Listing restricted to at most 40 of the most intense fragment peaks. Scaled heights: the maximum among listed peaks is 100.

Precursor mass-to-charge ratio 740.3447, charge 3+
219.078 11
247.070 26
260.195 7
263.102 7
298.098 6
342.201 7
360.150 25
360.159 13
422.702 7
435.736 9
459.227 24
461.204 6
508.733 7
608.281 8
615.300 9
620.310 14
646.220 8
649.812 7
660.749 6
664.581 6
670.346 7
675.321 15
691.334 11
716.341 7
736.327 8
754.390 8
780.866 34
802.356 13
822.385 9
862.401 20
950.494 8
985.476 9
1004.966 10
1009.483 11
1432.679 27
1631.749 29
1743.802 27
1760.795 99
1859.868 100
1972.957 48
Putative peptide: DMLVEAEPDIFHFTDHFR
Estimated confidence: 99%
Monoisotopic mass: 2218.0153 Da
Bond coverage: 9 of 17
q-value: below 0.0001
Protein's organism: Caulobacter vibrioides
Precursor neutral mass: 2218.012 Da
Marked peaks: 1859.868 y15, 1760.795 b15, 1972.957 y16, 780.866 y12^2, 1631.749 y13, 1743.802 y14-17, 247.070 b2, 459.227 b4, 675.321 y5, 360.159 b3, 219.078 a2, 822.385 y6, 342.201 internal LVE, 716.341 y11^2

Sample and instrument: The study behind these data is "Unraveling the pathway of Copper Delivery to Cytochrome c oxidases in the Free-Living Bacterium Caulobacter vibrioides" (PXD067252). Organism(s): Caulobacter vibrioides NA1000. Sample conditions: strain: NA1000; material: whole cells. Enzyme: trypsin. MS used: timsTOF Pro.